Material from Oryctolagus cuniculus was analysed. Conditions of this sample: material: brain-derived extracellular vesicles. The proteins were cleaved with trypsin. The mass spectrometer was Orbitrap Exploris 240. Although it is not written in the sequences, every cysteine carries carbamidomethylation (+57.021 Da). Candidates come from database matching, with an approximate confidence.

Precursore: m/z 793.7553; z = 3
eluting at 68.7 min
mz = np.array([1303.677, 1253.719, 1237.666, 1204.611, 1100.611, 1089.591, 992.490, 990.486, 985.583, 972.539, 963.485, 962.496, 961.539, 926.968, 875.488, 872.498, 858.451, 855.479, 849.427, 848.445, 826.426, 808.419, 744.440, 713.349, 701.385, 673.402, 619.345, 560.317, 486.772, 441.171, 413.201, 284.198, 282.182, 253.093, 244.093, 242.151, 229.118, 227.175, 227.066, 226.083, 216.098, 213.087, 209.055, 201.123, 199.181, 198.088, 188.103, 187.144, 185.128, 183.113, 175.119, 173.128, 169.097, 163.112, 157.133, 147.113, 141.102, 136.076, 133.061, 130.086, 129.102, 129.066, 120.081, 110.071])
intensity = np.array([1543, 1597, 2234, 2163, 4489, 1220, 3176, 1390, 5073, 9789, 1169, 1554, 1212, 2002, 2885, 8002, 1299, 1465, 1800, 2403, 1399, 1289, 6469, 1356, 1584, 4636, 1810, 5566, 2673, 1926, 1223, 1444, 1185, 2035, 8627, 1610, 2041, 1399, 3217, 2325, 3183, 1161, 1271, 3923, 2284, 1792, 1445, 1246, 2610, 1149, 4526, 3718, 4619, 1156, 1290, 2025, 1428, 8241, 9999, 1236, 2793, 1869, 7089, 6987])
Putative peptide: LLSSAFDEVYPALPSEVQTAIK isolated at M+1
ID confidence: highly likely
Molecular formula: C109H172N24O35; Calculated monoisotopic mass: 2377.2417 Da; Backbone bonds with an ion: 7 of 21; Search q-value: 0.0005; Source protein: Importin-5 (IPO5, G1SKP2); Location: 54-75; Measured neutral mass: 2378.244 Da (M+1 peak)
Peak assignments:
ion	m/z
y9	972.539
immonium Y	136.076
immonium F	120.081
y8	875.488
y1-H2O	129.102
y9(2+)	486.772
a2	199.181
b11-H2O	1204.611
y1	147.113
b6	619.345
y12	1253.719
b9	962.496
b2	227.175
y8-NH3	858.451
y1-NH3	130.086
int(PSEV)	413.201
int(PAL)	282.182